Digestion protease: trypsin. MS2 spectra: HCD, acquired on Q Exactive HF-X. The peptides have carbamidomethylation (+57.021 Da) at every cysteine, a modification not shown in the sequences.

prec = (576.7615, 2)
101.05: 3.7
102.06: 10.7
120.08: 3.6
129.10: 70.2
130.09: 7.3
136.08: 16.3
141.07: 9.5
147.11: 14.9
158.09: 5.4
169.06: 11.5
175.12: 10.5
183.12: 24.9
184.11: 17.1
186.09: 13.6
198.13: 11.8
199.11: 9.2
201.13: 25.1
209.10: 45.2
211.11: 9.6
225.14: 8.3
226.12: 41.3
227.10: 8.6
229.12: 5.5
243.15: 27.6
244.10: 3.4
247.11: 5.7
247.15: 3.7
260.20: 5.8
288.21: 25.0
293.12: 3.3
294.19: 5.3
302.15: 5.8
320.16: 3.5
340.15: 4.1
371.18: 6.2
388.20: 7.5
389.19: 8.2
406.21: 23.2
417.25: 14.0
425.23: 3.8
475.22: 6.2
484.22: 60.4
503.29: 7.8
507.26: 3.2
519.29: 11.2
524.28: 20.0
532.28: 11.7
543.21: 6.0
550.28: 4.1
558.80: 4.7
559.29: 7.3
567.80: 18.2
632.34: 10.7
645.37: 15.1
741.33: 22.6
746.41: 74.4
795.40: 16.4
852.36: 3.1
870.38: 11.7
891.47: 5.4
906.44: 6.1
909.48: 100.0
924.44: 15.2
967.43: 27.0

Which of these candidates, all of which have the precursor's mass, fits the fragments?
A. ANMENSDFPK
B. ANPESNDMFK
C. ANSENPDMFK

B, sequence ANPESNDMFK. Matched b and y ions stand at 4 for A, 8 for B and 6 for C.

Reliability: near certain, 99%
Fragment annotation: 102.06 -> imm(E) | 120.08 -> imm(F) | 129.10 -> y1-H2O | 130.09 -> y1-NH3 | 147.11 -> y1 | 158.09 -> a2 | 169.06 -> b2-NH3 | 186.09 -> b2 | 294.19 -> y2 | 425.23 -> y3 | 475.22 -> y8-H2O²⁺ | 484.22 -> y8²⁺ | 741.33 -> y6 | 852.36 -> y7-H2O | 870.38 -> y7 | 967.43 -> y8
Likely co-fragmented peptide: NKYTIDEIR/2 at m/z 576.31, with 175.12 -> y1 | 243.15 -> b2 | 288.21 -> y2 | 406.21 -> b3 | 417.25 -> y3 | 507.26 -> b4 | 532.28 -> y4 | 645.37 -> y5 | 746.41 -> y6 | 909.48 -> y7